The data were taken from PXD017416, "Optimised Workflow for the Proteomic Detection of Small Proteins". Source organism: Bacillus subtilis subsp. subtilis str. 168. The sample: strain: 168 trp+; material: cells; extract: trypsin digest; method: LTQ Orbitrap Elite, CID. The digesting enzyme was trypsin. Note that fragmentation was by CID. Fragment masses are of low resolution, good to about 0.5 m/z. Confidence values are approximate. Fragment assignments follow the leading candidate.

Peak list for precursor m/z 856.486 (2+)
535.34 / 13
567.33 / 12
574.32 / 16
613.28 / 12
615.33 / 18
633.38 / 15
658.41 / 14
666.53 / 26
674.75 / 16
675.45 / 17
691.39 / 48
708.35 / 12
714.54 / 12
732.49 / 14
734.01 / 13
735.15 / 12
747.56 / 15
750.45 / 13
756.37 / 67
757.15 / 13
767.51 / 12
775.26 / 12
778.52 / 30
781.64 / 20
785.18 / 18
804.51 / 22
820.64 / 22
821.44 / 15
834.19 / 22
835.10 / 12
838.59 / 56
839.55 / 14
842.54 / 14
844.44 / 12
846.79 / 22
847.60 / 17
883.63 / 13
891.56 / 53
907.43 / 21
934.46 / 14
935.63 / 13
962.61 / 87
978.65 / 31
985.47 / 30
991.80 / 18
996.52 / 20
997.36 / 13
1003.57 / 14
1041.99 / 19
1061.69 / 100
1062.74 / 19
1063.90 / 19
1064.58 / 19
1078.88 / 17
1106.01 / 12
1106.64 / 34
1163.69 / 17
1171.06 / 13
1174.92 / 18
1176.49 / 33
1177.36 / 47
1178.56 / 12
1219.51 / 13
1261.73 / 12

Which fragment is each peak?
[(535.34, "y4"), (691.39, "y6 +GV"), (804.51, "y7 +L"), (891.56, "y8 +S"), (962.61, "y9 +A"), (1061.69, "y10 +V"), (1261.73, "y12 +SI"), (756.37, "y14++ +YS"), (750.45, "b7"), (633.38, "b6-H2O"), (732.49, "b7-H2O"), (1003.57, "b10-H2O"), (1062.74, "y10 M+1")]

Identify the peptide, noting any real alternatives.
SIYSSIVASLGVYKPK [confident]

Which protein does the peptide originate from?
Histidinol-phosphatase (hisK, O34411), residues 157 to 172.